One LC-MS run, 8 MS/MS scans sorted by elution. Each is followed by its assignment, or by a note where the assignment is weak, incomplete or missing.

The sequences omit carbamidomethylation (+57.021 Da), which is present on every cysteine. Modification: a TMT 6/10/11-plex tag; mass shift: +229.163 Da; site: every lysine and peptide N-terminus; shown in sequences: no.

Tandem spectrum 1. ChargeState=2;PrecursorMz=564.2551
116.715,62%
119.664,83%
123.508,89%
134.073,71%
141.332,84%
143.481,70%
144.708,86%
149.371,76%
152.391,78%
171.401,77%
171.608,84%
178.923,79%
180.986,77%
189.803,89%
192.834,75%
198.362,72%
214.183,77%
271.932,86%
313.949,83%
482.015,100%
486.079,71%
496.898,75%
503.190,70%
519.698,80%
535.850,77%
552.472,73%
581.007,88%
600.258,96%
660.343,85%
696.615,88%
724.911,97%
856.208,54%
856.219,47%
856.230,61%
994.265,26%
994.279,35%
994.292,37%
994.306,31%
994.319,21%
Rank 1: unknown
Measured neutral mass: 1126.496 Da

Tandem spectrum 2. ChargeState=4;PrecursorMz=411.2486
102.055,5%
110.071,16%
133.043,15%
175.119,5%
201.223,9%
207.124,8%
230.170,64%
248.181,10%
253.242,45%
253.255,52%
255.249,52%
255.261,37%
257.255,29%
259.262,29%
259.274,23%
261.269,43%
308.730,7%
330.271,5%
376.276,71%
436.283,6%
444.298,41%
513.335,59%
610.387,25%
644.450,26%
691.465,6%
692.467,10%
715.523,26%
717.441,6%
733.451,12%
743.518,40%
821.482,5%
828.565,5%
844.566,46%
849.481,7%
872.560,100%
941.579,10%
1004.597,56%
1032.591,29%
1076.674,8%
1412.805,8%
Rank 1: GKVECPHK, probability 0.95
Error: +0.7 ppm; Intensity explained: 55%; Species: Mytilus galloprovincialis; Measured neutral mass: 1640.965 Da
Identified fragments:
102.055,5% imm E
110.071,16% imm H
133.043,15% imm C(cam)
175.119,5% ?
201.223,9% ?
207.124,8% ?
230.170,64% cleaved tag
248.181,10% ?
253.242,45% ?
253.255,52% ?
255.249,52% ?
255.261,37% ?
257.255,29% ?
259.262,29% ?
259.274,23% ?
261.269,43% ?
308.730,7% ?
330.271,5% ?
376.276,71% y1
436.283,6% ?
444.298,41% ?
513.335,59% y2
610.387,25% y3
644.450,26% b2
691.465,6% ?
692.467,10% ?
715.523,26% a3
717.441,6% ?
733.451,12% ?
743.518,40% b3
821.482,5% ?
828.565,5% ?
844.566,46% a4
849.481,7% ?
872.560,100% b4
941.579,10% ?
1004.597,56% a5
1032.591,29% b5
1076.674,8% ?
1412.805,8% ?

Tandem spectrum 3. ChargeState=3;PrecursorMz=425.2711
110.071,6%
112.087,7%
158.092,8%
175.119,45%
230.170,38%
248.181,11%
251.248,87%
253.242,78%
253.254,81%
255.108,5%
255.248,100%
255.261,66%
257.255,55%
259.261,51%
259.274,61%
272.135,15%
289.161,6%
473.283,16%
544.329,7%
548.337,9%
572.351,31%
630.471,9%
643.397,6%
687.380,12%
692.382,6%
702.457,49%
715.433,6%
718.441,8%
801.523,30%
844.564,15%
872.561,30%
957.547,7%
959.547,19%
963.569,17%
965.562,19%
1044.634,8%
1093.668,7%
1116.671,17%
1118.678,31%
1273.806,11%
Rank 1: KDVAINR, probability 0.95
Error: -0.4 ppm; Intensity explained: 29%; Species: Mytilus galloprovincialis; Measured neutral mass: 1272.791 Da
Identified fragments:
110.071,6% ?
112.087,7% imm R-NH3
158.092,8% y1-NH3
175.119,45% y1
230.170,38% cleaved tag
248.181,11% ?
251.248,87% ?
253.242,78% ?
253.254,81% ?
255.108,5% ?
255.248,100% ?
255.261,66% ?
257.255,55% ?
259.261,51% ?
259.274,61% ?
272.135,15% y2-NH3
289.161,6% y2
473.283,16% y4
544.329,7% ?
548.337,9% ?
572.351,31% y5
630.471,9% ?
643.397,6% ?
687.380,12% y6
692.382,6% ?
702.457,49% b2
715.433,6% ?
718.441,8% ?
801.523,30% b3
844.564,15% a4
872.561,30% b4
957.547,7% ?
959.547,19% ?
963.569,17% ?
965.562,19% ?
1044.634,8% ?
1093.668,7% ?
1116.671,17% ?
1118.678,31% ?
1273.806,11% precursor

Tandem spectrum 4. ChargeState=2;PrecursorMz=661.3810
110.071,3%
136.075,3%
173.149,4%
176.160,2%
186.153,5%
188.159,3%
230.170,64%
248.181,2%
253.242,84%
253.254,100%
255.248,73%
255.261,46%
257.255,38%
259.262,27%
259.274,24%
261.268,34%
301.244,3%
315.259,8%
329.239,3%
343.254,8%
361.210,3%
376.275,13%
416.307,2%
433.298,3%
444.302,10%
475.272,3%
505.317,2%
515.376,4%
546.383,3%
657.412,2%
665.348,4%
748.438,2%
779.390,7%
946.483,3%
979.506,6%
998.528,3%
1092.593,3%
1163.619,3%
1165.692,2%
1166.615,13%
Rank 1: LTVNCEK, probability 0.90
Error: -0.2 ppm; Intensity explained: 21%; Species: Mytilus galloprovincialis; Measured neutral mass: 1320.747 Da
Identified fragments:
110.071,3% ?
136.075,3% ?
173.149,4% ?
176.160,2% ?
186.153,5% ?
188.159,3% ?
230.170,64% cleaved tag
248.181,2% ?
253.242,84% ?
253.254,100% ?
255.248,73% ?
255.261,46% ?
257.255,38% ?
259.262,27% ?
259.274,24% ?
261.268,34% ?
301.244,3% ?
315.259,8% a1
329.239,3% ?
343.254,8% b1
361.210,3% ?
376.275,13% y1
416.307,2% a2
433.298,3% ?
444.302,10% b2
475.272,3% ?
505.317,2% y2
515.376,4% a3
546.383,3% ?
657.412,2% b4
665.348,4% y3
748.438,2% ?
779.390,7% y4
946.483,3% b6
979.506,6% y6
998.528,3% ?
1092.593,3% ?
1163.619,3% ?
1165.692,2% ?
1166.615,13% ?

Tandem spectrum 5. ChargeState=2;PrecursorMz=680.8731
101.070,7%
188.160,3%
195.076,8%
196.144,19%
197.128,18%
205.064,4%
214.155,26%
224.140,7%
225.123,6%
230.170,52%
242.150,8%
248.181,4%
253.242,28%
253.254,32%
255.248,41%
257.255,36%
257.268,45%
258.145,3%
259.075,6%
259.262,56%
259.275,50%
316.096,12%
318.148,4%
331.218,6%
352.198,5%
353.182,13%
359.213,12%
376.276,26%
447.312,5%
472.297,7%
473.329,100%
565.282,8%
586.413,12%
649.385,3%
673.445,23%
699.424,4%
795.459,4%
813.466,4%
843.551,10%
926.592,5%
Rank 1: no reliable match
Measured neutral mass: 1359.732 Da

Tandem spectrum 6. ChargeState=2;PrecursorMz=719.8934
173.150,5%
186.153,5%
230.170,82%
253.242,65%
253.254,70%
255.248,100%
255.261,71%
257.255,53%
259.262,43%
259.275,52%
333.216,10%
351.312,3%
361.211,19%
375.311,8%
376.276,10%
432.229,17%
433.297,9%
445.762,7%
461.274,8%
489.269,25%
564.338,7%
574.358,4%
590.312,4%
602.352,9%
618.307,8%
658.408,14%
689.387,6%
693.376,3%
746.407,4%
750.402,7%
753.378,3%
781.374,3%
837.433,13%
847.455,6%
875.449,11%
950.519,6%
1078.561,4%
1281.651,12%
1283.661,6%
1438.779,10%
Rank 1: SDWYPGQK, probability 0.30
Measured neutral mass: 1437.772 Da
Identified fragments:
173.150,5% ?
186.153,5% ?
230.170,82% cleaved tag
253.242,65% ?
253.254,70% ?
255.248,100% ?
255.261,71% ?
257.255,53% ?
259.262,43% ?
259.275,52% ?
333.216,10% ?
351.312,3% ?
361.211,19% ?
375.311,8% ?
376.276,10% y1
432.229,17% b2
433.297,9% ?
445.762,7% ?
461.274,8% ?
489.269,25% ?
564.338,7% ?
574.358,4% ?
590.312,4% a3
602.352,9% ?
618.307,8% b3
658.408,14% y4
689.387,6% ?
693.376,3% ?
746.407,4% ?
750.402,7% ?
753.378,3% a4
781.374,3% b4
837.433,13% ?
847.455,6% ?
875.449,11% ?
950.519,6% ?
1078.561,4% ?
1281.651,12% ?
1283.661,6% ?
1438.779,10% precursor

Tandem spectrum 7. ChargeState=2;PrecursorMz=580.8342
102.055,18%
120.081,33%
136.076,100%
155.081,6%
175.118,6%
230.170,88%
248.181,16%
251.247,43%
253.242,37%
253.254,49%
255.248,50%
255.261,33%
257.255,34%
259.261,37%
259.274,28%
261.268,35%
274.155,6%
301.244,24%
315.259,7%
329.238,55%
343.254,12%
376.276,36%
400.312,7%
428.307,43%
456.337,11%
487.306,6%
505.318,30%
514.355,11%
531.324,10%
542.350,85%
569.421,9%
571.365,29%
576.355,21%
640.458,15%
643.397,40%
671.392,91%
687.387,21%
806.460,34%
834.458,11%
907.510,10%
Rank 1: none found
Measured neutral mass: 1159.654 Da

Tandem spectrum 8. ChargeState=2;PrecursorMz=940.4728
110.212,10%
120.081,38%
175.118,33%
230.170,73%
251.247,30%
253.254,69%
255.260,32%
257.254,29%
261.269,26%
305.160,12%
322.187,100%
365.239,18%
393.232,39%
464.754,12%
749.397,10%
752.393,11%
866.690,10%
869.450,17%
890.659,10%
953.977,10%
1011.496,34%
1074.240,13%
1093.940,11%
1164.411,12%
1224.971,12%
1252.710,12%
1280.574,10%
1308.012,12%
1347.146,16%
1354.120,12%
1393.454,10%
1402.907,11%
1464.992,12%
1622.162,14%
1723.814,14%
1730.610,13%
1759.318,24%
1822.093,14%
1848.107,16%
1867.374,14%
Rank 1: YLGEGFDLATFDFR, probability 0.80
Measured neutral mass: 1878.931 Da
Identified fragments:
110.212,10% ?
120.081,38% imm F
175.118,33% y1
230.170,73% cleaved tag
251.247,30% ?
253.254,69% ?
255.260,32% ?
257.254,29% ?
261.269,26% ?
305.160,12% y2-NH3
322.187,100% y2
365.239,18% a1
393.232,39% b1
464.754,12% ?
749.397,10% b5
752.393,11% ?
866.690,10% ?
869.450,17% y7
890.659,10% ?
953.977,10% ?
1011.496,34% b7
1074.240,13% ?
1093.940,11% ?
1164.411,12% ?
1224.971,12% ?
1252.710,12% ?
1280.574,10% ?
1308.012,12% ?
1347.146,16% ?
1354.120,12% ?
1393.454,10% ?
1402.907,11% ?
1464.992,12% ?
1622.162,14% ?
1723.814,14% ?
1730.610,13% ?
1759.318,24% ?
1822.093,14% ?
1848.107,16% ?
1867.374,14% ?

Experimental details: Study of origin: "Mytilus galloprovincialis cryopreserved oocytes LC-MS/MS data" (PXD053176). Taxonomy: Mytilus galloprovincialis. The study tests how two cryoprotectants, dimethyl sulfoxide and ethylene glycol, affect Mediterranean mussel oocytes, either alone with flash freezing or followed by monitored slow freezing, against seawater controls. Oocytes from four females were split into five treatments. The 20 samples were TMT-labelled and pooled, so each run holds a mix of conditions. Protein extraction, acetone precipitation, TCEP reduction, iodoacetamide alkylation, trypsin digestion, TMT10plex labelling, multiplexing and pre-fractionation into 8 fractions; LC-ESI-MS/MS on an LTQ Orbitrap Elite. Sample conditions: material: oocytes; multiplexed conditions: seawater control, DMSO 1.5 M, ethylene glycol 1.5 M, each cryoprotectant with flash freezing or monitored slow freezing; fraction: 5. Digested with trypsin. Data acquired on LTQ Orbitrap Elite.